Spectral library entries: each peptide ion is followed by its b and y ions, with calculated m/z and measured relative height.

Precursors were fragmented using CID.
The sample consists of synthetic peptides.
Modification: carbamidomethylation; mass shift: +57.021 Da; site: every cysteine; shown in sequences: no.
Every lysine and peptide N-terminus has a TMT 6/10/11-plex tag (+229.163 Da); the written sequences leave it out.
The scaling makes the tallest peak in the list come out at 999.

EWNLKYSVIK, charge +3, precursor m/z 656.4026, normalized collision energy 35
359.213=230 b1
376.276=330 y1
489.360=410 y2
545.292=90 b2
565.342=999 b5 2+
588.428=200 y3
598.394=290 y6 2+
646.874=190 b6 2+
659.335=100 b3
675.460=380 y4
690.390=649 b7 2+
711.958=270 y8 2+
739.924=659 b8 2+
772.419=120 b4
796.466=250 b9 2+
804.997=400 y9 2+
838.524=350 y5
1129.677=20 b5
1195.781=20 y6
1379.772=10 b7
1478.841=20 b8

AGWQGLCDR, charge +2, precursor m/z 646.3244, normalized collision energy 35
290.146=40 y2
301.207=200 b1
358.229=140 b2
450.177=90 y3
544.308=330 b3
563.261=40 y4
620.282=260 y5
672.367=400 b4
729.388=310 b5
748.341=150 y6
842.472=470 b6
934.420=110 y7
991.441=380 y8
1002.503=130 b7
1117.530=999 b8

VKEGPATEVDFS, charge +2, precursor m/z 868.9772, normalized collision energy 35
520.829=30 b6 2+
571.353=50 b7 2+
635.874=260 b8 2+
685.408=170 b9 2+
686.497=40 b2
742.922=999 b10 2+
815.539=70 b3
816.456=270 b11 2+
922.415=10 y9
1040.651=20 b6

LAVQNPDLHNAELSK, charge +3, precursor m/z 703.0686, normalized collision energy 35
343.254=60 b1
376.276=170 y1
414.291=70 b2
445.761=30 y6 2+
463.308=579 y2
513.360=140 b3
514.290=400 y7 2+
570.832=539 y8 2+
576.392=569 y3
609.346=619 b9 2+
628.346=140 y9 2+
641.418=160 b4
666.367=999 b10 2+
676.872=190 y10 2+
705.434=40 y4
733.894=40 y11 2+
755.461=400 b5
766.407=689 b12 2+
776.472=609 y5
797.923=10 y12 2+
822.949=350 b13 2+
847.457=30 y13 2+
852.514=30 b6
866.465=80 b14 2+
882.976=100 y14 2+
890.514=729 y6
967.541=899 b7
1027.573=130 y7
1080.625=509 b8
1140.657=10 y8
1217.684=10 b9

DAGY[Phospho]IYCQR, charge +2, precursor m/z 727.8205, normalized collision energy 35
303.178=160 y2
345.197=999 b1
416.234=270 b2
463.208=270 y3
473.256=160 b3
555.726=10 y8 2+
626.271=250 y4
716.285=240 b4
739.356=170 y5
829.369=509 b5
982.385=80 y6
992.433=649 b6
1039.407=390 y7
1110.444=909 y8
1152.463=220 b7
1280.522=280 b8

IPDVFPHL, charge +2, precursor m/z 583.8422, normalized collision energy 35
269.161=100 y2
343.254=150 b1
366.214=430 y3
513.282=40 y4
518.295=400 b7 2+
555.334=529 b3
612.350=260 y5
654.402=190 b4
801.471=999 b5
824.430=120 y7
898.524=50 b6

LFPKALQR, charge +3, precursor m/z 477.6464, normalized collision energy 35
175.119=300 y1
303.178=40 y2
343.254=290 b1
416.262=30 y3
422.782=50 y5 2+
471.308=330 y6 2+
472.820=120 b4 2+
487.299=30 y4
490.323=160 b2
508.339=789 b5 2+
544.843=589 y7 2+
564.881=999 b6 2+
628.910=879 b7 2+
941.609=30 y6

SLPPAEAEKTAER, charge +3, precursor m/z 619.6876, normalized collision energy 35
175.119=20 y1
304.162=10 y2
317.202=180 b1
375.199=20 y3
417.256=170 y5 2+
430.286=360 b2
476.246=60 y4
481.777=20 y6 2+
517.296=539 y7 2+
527.339=20 b3
581.817=40 y8 2+
665.862=140 y10 2+
691.408=160 b9 2+
695.429=80 b5
714.388=999 y11 2+
741.932=70 b10 2+
770.930=160 y12 2+
777.451=140 b11 2+
824.472=160 b6
833.504=70 y5
841.972=609 b12 2+
895.509=10 b7
962.547=10 y6
1024.551=50 b8
1033.584=30 y7
1162.627=10 y8
1330.716=30 y10
1427.769=10 y11

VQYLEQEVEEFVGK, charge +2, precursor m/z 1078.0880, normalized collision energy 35
329.239=170 b1
376.276=160 y1
433.297=769 y2
457.297=549 b2
532.366=360 y3
620.361=729 b3
679.434=699 y4
733.445=619 b4
808.477=559 y5
862.487=999 b5
937.519=609 y6
990.546=559 b6
1036.588=639 y7
1119.588=879 b7
1165.630=400 y8
1218.657=579 b8
1293.689=460 y9
1347.699=549 b9
1422.731=609 y10
1476.742=549 b10
1535.815=420 y11
1623.810=330 b11
1698.879=290 y12
1722.879=350 b12
1779.900=100 b13
1826.937=210 y13

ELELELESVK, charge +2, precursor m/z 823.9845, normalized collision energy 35
359.213=450 b1
376.276=739 y1
472.297=310 b2
475.344=230 y2
562.376=949 y3
601.339=999 b3
691.419=549 y4
714.424=569 b4
804.503=809 y5
843.466=919 b5
933.545=559 y6
956.550=529 b6
1046.630=689 y7
1085.593=849 b7
1172.625=300 b8
1175.672=360 y8
1271.693=90 b9
1288.756=400 y9

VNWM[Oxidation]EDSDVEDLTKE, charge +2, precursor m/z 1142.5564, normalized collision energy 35
329.239=23 b1
443.282=139 b2
505.318=186 y2
606.366=232 y3
629.361=163 b3
690.341=23 y10 2+
719.450=976 y4
754.862=116 y11 2+
776.396=70 b4
828.380=46 y12 2+
834.477=349 y5
905.439=139 b5
921.419=70 y13 2+
963.520=395 y6
978.441=70 y14 2+
1020.466=767 b6
1062.588=837 y7
1069.030=651 b14 2+
1107.498=163 b7
1177.615=116 y8
1222.525=325 b8
1264.647=999 y9
1321.593=116 b9
1379.674=232 y10
1450.636=139 b10
1508.717=139 y11
1565.663=325 b11
1655.752=70 y12
1678.747=70 b12
1779.794=46 b13
1841.831=46 y13
1955.874=46 y14